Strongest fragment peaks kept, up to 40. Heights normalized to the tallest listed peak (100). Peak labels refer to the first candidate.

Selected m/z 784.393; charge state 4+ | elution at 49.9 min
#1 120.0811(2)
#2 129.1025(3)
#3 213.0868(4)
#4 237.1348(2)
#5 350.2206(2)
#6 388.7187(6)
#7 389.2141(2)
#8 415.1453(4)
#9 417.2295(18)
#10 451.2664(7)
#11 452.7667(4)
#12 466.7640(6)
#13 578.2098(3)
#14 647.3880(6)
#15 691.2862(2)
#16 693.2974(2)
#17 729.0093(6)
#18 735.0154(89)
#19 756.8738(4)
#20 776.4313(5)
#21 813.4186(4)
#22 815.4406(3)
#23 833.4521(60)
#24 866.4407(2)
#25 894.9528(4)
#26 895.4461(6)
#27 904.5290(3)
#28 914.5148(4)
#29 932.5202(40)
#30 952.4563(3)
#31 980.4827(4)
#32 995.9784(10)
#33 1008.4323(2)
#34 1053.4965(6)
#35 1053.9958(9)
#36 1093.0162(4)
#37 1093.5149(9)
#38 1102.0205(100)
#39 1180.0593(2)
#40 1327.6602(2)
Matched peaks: 866.4407: y7, 980.4827: y8 +N, 1327.6602: y11 +SFI, 756.8738: y13²⁺ +NA, 813.4186: y14²⁺ +I, 894.9528: y15²⁺ +Y, 952.4563: y16²⁺ +D, 995.9784: y17²⁺ +S, 1053.4965: y18²⁺ +D, 1102.0205: y19²⁺ +P, 735.0154: y19³⁺, 1180.0593: y21²⁺ +GV, 237.1348: b2 +VH, 350.2206: b3 +L, 451.2664: b4 +T, 647.3880: b6 +PV, 776.4313: b7 +E, 388.7187: b7²⁺, 833.4521: b8 +G, 417.2295: b8²⁺, 932.5202: b9 +V, 466.7640: b9²⁺, 129.1025: y1-H2O, 1093.0162: y19-H2O²⁺, 1093.5149: y19-NH3²⁺, 815.4406: b8-H2O, 914.5148: b9-H2O, 904.5290: a9, 213.0868: int. PD, 415.1453: int. PDSD, 578.2098: int. PDSDY, 120.0811: imm(F), 1053.9958: y18²⁺ iso1
Likeliest peptide: VHLTPVEGVPDSDYINASFINGYQEKNK (very strong)
Modifications: none
Elemental formula: C140H212N36O46
Calculated monoisotopic mass: 3133.5356 Da
Matched intensity: 95%
Bond coverage: 16 of 27
Protein match: Receptor-type tyrosine-protein phosphatase alpha (PTPRA, P18433)
Species: Homo sapiens

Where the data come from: The sample comes from Homo sapiens. Digestion: trypsin. Fragmentation type: HCD.